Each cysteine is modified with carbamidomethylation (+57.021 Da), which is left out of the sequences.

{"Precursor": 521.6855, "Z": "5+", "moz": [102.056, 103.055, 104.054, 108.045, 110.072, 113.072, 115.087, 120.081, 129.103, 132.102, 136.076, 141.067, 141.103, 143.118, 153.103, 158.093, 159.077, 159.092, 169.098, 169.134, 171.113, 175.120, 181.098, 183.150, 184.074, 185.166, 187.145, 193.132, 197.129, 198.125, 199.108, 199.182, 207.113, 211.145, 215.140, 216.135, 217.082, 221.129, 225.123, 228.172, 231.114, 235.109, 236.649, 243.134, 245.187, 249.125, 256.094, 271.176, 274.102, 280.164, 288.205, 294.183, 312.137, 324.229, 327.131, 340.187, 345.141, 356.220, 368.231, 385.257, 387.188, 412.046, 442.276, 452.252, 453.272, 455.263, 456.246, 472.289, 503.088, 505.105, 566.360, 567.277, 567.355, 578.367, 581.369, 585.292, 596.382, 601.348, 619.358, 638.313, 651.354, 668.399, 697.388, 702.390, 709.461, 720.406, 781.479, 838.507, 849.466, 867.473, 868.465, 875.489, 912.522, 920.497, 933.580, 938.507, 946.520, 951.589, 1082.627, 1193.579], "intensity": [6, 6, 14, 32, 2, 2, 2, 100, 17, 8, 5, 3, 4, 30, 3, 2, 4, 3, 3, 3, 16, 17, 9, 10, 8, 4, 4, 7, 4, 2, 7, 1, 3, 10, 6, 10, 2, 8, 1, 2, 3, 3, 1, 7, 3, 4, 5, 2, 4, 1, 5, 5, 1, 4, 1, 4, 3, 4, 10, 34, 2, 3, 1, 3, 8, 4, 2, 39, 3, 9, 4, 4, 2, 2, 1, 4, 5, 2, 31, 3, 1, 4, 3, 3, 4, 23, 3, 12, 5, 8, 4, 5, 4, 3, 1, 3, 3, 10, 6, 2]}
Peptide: GLSKPLLELMPTLGTDAFTFSPIR
Confidence in the match: high, 99%
Alternative assignments: none in contention
Bonds covered: 14 of 23 | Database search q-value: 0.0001 | Species: Neurospora crassa
Fragment matches:
imm F 120.081
y4 472.289
y3 385.257
y5 619.358
a2 143.118
y6 720.406
y1 175.120
b2 171.113
imm M 104.054
b8 838.507
b9 951.589
b4-18 368.231
int PL-28 183.150
int SK 216.135
int PL 211.145
int PT-18 181.098
y7 867.473
int FT-28 221.129
int PLLE 453.272
y3^2+ 193.132
int PT 199.108
int LE 243.134
int TL 215.140
imm E 102.056
b10 1082.627
b6 596.382
y2 288.205
int GTD-18 256.094
y7-18 849.466
int PLLEL 566.360
int GTD 274.102
int PTLGTD 585.292
int TL-28 187.145
int FT 249.125
int GT 159.077
int PLL 324.229
b7 709.461
y4-17 455.263
int TL-18 197.129
int LLE 356.220
int FS-28 207.113
int GT-18 141.067
y6-18 702.390
b2-18 153.103
int GTDA 345.141
y8 938.507
int FS 235.109
y8-18 920.497
int FT-18 231.114
int SK-18 198.125
y2-17 271.176
y1-17 158.093
y5-18 601.348
int TD 217.082
b6-18 578.367
int LGTD 387.188
y4^2+ 236.649
b9-18 933.580
int LE-18 225.123

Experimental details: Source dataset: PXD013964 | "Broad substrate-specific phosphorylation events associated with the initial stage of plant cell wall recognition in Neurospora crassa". In terms of species, the sample is from Neurospora crassa. Sample conditions: strain: FGSC 2489; genotype: wild type; medium: Vogel's salts, pre-grown on 2% sucrose; treatment: D-xylose; dose: 2 mM; time: 2 minute. Proteolysis was carried out with trypsin. Mass spectrometer: Q Exactive.